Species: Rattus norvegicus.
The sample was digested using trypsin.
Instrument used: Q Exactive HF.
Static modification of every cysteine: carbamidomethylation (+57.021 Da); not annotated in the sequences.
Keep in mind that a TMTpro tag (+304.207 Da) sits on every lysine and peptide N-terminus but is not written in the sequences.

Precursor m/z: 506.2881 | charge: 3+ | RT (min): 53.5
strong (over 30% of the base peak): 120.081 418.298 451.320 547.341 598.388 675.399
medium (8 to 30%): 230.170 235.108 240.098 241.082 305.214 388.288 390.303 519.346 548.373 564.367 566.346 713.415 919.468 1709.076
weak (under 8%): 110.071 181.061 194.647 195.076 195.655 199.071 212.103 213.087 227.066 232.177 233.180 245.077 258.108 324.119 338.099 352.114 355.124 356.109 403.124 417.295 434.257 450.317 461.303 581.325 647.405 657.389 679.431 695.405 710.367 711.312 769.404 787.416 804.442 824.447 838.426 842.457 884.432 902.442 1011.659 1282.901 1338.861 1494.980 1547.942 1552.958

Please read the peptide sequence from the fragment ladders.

The neutral mass of the precursor (m/z 506.2881, 3+) is 1515.842 Da.

Starting from water plus a proton (19.018), the y series reads from the C-terminus:
y1 451.320: +432.302 = K(+304.21)
y2 598.388: +147.068 = F
y3 713.415: +115.027 = D
y4 842.457: +129.042 = E
Delta (MH+ - last y): 674.39 = a gap, left open

b ladder from the N-terminus, baseline proton = 1.007:
b1 418.298: +417.291 = L/I with the terminal +304.21
b2 547.341: +129.043 = E
b3 675.399: +128.058 = Q
b4 804.442: +129.043 = E
b5 919.468: +115.026 = D
How far from the last b ion to MH+ minus water? 579.37 = a gap that may be F + K(+304.21) (this step gives no order)

Record: peptide IEQEDFK, matched; mass 1515.843 Da, calculated. These steps cannot tell L from I.

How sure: confident
Ion assignments: y1 at 451.320, y2 at 598.388, y3 at 713.415, y4 at 842.457, b1 at 418.298, b2 at 547.341, b3 at 675.399, b4 at 804.442, b5 at 919.468, y3-H2O at 695.405, y4-H2O at 824.447, b3-H2O at 657.389, b4-NH3 at 787.416, b5-NH3 at 902.442, a1 at 390.303, a2 at 519.346, a3 at 647.405, internal ED-H2O at 227.066, internal EQ-H2O at 240.098, internal ED at 245.077, internal EQ at 258.108, immonium F at 120.081, intact tag at 305.214